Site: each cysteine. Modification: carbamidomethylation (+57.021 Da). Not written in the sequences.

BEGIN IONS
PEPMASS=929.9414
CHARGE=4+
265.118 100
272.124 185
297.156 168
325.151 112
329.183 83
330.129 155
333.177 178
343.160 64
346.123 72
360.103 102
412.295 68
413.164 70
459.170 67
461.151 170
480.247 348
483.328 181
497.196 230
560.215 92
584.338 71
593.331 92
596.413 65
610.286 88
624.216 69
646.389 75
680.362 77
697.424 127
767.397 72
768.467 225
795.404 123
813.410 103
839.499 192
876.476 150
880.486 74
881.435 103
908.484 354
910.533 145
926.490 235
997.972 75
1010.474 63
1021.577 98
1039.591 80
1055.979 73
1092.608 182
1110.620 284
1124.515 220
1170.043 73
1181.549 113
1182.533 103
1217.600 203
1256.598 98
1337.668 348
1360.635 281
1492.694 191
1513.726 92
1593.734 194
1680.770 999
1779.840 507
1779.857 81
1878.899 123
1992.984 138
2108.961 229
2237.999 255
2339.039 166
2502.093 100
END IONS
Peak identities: none
Rank 1: unidentified

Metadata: The sample was sourced from Verticillium dahliae JR2. Mycelium grown 5 days in potato dextrose medium; protein extraction, GFP-Trap agarose pull-down, chloroform-methanol extraction, trypsin digest with RapiGest, StageTip cleanup; nanoLC-MS/MS on Q Exactive HF (HCD), MaxQuant/Perseus label-free analysis. Peptides were produced with trypsin as the protease. The measurements were made on Q Exactive HF. Peaks come from MaxQuant's processed lists, in which most multiply charged fragments are given as 1+.